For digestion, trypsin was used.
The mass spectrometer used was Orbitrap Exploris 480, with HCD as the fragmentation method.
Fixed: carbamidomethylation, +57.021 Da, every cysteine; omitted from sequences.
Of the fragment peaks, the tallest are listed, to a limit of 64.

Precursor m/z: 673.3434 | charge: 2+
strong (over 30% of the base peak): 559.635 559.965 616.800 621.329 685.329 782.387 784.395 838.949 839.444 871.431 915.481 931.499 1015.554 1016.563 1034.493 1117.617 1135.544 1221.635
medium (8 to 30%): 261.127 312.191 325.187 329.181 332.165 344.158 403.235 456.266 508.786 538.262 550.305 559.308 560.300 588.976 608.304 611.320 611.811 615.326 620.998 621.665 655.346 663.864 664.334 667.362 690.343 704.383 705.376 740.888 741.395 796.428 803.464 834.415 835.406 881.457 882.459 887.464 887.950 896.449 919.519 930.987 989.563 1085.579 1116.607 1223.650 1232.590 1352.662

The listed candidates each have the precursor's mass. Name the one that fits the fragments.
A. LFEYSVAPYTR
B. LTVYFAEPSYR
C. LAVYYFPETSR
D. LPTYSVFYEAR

Choice D, LPTYSVFYEAR. The counts of b and y ions that match are 2 for A, 2 for B, 2 for C and 9 for D.

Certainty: 0.99
Interpreted peaks: 871.431 -> y7; 1135.544 -> y9; 616.800 -> y10^2; 1034.493 -> y8; 685.329 -> y5; 784.395 -> y6; 1232.590 -> y10; 538.262 -> y4; 312.191 -> b3; 664.334 -> p-18^2